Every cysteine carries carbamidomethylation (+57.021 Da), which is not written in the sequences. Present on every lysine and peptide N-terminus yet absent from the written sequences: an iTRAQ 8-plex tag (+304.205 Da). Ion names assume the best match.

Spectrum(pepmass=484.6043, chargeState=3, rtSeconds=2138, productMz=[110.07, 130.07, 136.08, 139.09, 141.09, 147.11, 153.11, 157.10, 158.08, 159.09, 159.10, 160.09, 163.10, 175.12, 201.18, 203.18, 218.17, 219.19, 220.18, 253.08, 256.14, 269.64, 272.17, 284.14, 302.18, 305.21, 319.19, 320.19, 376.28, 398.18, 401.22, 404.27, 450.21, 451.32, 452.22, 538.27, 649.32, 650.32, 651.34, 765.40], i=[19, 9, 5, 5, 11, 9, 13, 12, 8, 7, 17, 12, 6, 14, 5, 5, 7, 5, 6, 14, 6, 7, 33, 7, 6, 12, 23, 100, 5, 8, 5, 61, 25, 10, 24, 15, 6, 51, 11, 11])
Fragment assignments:
175.12: y1
272.17: y2
401.22: y3
538.27: y4
269.64: y4++
765.40: y6
376.28: a1
398.18: PWN internal
110.07: imm. H
159.09: imm. W
Suggested sequence: VPWNLHEPR - almost certain
Elemental formula: C60[13C]7H102N19[15N]O16
Calculated mass: 1450.7988 Da
Error: -5.3 ppm
Bonds covered: 5 of 8
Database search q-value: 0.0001
Organism: Penaeus vannamei
Order not shown by the fragments: V1-W3, N4-L5

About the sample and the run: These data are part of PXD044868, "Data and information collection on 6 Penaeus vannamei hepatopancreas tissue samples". Species: Penaeus vannamei. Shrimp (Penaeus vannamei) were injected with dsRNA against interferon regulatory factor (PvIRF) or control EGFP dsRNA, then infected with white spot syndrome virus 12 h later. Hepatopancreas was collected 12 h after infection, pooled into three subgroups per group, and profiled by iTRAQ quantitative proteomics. Sample conditions: material: hepatopancreas; treatment: white spot syndrome virus infection; time: 12 h post infection. Proteins were cut into peptides with trypsin. Mass spectrometer: Q Exactive HF.